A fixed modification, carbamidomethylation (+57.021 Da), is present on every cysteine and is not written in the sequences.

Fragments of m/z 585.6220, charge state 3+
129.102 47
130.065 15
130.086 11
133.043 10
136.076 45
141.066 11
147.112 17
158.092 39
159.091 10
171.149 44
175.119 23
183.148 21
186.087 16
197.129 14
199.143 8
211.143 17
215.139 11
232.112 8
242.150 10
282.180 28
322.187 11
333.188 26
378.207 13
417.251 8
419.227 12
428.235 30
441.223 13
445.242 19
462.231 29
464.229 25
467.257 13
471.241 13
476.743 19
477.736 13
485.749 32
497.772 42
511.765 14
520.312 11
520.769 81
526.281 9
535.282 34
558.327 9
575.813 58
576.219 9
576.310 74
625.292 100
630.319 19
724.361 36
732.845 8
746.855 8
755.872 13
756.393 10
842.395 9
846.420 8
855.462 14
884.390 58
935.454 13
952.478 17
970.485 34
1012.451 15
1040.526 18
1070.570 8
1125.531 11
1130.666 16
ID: NAPIAYLQCVYESAR
Probability correct: 99%
Elemental formula: C77H119N21O24S
Precursor mass error: -0.9 ppm
Explained intensity: 35%
Organism: Bacillus atrophaeus
Neutral mass: 1753.844 Da
Residues whose order the peaks leave open: N1-A2, P3-A5, S13-A14
Marked peaks:
129.102 47 unknown
130.065 15 unknown
130.086 11 unknown
133.043 10 immonium C(cam)
136.076 45 immonium Y
141.066 11 unknown
147.112 17 unknown
158.092 39 a2
159.091 10 unknown
171.149 44 unknown
175.119 23 y1
183.148 21 unknown
186.087 16 b2
197.129 14 unknown
199.143 8 unknown
211.143 17 unknown
215.139 11 unknown
232.112 8 unknown
242.150 10 unknown
282.180 28 int API
322.187 11 unknown
333.188 26 y3
378.207 13 unknown
417.251 8 unknown
419.227 12 unknown
428.235 30 unknown
441.223 13 unknown
445.242 19 int PIAY
462.231 29 y4
464.229 25 unknown
467.257 13 b5
471.241 13 unknown
476.743 19 unknown
477.736 13 unknown
485.749 32 unknown
497.772 42 unknown
511.765 14 unknown
520.312 11 unknown
520.769 81 unknown
526.281 9 unknown
535.282 34 unknown
558.327 9 int PIAYL
575.813 58 unknown
576.219 9 unknown
576.310 74 unknown
625.292 100 y5
630.319 19 b6
724.361 36 y6
732.845 8 unknown
746.855 8 unknown
755.872 13 unknown
756.393 10 unknown
842.395 9 unknown
846.420 8 unknown
855.462 14 unknown
884.390 58 y7
935.454 13 unknown
952.478 17 unknown
970.485 34 unknown
1012.451 15 y8
1040.526 18 unknown
1070.570 8 unknown
1125.531 11 y9
1130.666 16 unknown

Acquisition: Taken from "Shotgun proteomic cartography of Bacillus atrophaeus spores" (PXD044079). Source species: Bacillus atrophaeus ATCC 9372. Sample details: strain: ATCC 9372; material: spores; extract: SDS-PAGE single band, trypsin digest. Enzyme: trypsin. Instrument = Q Exactive HF.